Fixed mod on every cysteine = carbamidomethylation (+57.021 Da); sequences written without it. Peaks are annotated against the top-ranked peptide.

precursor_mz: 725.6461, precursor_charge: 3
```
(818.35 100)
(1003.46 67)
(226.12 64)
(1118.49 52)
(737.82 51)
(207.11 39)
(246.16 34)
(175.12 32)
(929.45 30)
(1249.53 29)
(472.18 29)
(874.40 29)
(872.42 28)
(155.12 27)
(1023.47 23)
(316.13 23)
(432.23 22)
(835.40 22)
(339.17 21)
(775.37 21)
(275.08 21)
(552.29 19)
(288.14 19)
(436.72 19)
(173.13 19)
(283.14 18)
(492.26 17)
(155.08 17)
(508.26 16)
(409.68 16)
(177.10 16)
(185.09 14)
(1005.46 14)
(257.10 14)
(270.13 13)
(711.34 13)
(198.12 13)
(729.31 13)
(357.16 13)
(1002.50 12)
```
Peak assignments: 175.12 [y1] | 246.16 [y2] | 357.16 [internal PQM] | 409.68 [y7++] | 818.35 [y7] | 1003.46 [y9]
Best candidate: (carb)-LCNSPSPQMNGKPCEGEAR
Reliability: 0.90
Modifications: carbamylation on the N-terminus; Molecular formula: C85H139N29O32S3; Monoisotopic mass: 2173.9303 Da; Share of listed intensity explained: 25%; Bonds covered: 4 of 18; Species: Homo sapiens; Neutral mass: 2173.916 Da

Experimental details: The sample was sourced from Homo sapiens. Experimental condition: health: Merkel cell carcinoma; material: extracellular vesicles (exosomes) from cell culture; strain: MCC13. The digest was prepared with trypsin. Fragmentation used: HCD.